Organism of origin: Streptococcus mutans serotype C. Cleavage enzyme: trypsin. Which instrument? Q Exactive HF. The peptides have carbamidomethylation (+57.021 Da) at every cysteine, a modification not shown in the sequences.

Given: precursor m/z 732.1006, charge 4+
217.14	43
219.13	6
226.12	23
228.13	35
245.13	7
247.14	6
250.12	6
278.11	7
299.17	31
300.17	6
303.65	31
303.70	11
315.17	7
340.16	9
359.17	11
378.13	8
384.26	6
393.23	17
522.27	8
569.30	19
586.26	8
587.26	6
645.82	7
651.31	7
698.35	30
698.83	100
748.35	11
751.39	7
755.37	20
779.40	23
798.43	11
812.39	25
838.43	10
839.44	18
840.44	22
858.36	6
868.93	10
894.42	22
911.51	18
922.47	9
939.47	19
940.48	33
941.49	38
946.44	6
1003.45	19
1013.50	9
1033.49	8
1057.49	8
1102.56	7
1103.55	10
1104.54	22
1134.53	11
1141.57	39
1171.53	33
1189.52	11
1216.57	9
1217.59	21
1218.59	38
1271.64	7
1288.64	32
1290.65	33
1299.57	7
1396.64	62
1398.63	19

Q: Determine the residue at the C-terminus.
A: That is arginine (R).

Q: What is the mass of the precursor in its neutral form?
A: M = (m/z − 1.00728) × 4 = 2924.373 Da.

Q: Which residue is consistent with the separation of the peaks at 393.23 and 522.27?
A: Subtraction gives 129.04, which matches the residue mass of glutamate (E) (129.04).

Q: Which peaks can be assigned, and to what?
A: y3+ (393.23), y4+ (522.27), y5+ (651.31), y6+ (779.40), y7+ (894.42), y8+ (1057.49), y9+ (1171.53), y10+ (1299.57), y11+ (1396.64), y11++ (698.83), y12++ (755.37), y13++ (812.39), y14++ (868.93), b7+ (569.30), b8+ (698.35), b10+ (946.44), b11+ (1003.45), b12+ (1189.52), b12-H2O++ (586.26), b14-H2O+ (1398.63), PGA internal (226.12), PQN internal (340.16), EM[Oxidation]T internal (378.13)

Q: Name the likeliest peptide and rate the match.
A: KGTGPGAEM[Oxidation]TGWLNLPQNYDKEEFAR
Probability: 0.99